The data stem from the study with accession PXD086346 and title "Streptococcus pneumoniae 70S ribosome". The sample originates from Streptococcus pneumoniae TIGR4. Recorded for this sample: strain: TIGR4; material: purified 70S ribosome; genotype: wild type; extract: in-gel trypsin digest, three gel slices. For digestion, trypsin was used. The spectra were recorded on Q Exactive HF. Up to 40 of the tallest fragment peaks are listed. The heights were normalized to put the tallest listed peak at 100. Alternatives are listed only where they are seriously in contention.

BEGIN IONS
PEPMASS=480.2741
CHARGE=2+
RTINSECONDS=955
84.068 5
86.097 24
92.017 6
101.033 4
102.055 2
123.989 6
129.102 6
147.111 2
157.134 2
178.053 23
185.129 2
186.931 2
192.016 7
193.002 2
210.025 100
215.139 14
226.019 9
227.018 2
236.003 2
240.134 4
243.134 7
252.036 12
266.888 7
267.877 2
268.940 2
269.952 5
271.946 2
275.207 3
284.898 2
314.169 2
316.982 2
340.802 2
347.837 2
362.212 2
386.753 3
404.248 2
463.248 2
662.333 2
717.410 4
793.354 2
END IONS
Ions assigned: 86.10 is imm. L/I, 215.14 is a2, 243.13 is b2, 129.10 is y1-H2O, 717.41 is y6, 275.21 is y2, 314.17 is b3, 404.25 is y3, 102.06 is imm. E, 147.11 is y1
Candidates:
* LEALEEKK (very high)
Elemental formula: C42H74N10O15 | Calculated mass: 958.5335 Da | Mass error: +0.1 ppm | Explained intensity: 23% | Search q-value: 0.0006 | Protein: Septation ring formation regulator EzrA (ezrA, Q97RK0) | Residues the ladder does not order: L1-E2, L4-E5